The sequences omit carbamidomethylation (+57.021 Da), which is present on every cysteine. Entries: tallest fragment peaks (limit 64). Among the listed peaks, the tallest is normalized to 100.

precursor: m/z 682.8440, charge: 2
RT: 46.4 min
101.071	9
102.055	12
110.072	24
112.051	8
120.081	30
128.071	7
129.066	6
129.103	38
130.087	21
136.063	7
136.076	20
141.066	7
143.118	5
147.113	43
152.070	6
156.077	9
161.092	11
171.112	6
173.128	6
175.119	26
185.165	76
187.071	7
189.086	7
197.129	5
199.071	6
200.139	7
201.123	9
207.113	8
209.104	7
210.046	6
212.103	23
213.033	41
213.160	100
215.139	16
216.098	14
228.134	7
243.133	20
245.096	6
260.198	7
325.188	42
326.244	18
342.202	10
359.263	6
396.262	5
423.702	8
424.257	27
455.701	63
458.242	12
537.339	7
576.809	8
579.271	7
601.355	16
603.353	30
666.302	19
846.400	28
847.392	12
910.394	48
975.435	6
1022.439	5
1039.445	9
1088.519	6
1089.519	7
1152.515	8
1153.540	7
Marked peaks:
- 102.055: Imm-E
- 129.103: y1-H2O
- 130.087: y1-NH3
- 147.113: y1
- 185.165: a2
- 213.160: b2
- 326.244: b3
- 342.202: int. VIE
- 423.702: y9-CH4SO++
- 455.701: y9++
- 579.271: y6
- 666.302: y7
- 846.400: y9-CH4SO
- 910.394: y9
- 975.435: y10-CH4SO
- 1039.445: y10
- 1088.519: y11-CH4SO
- 1089.519: y11-CH4SO iso1
- 1152.515: y11
Putative peptide: IVIEPM[+15.9949]SSSSGNK
Match confidence: very strong
Bonds covered: 6 of 12; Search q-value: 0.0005; Source protein: Alpha-mannosidase (aman-2, Q2PJ74); Residues: 986-998; Organism: Caenorhabditis elegans; Measured neutral mass: 1363.673 Da

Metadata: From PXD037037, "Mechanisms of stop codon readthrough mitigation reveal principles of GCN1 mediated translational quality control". Species in the dataset: Caenorhabditis elegans and Homo sapiens. Digestion was done with trypsin. The instrument was Q Exactive HF, and the fragmentation method was HCD.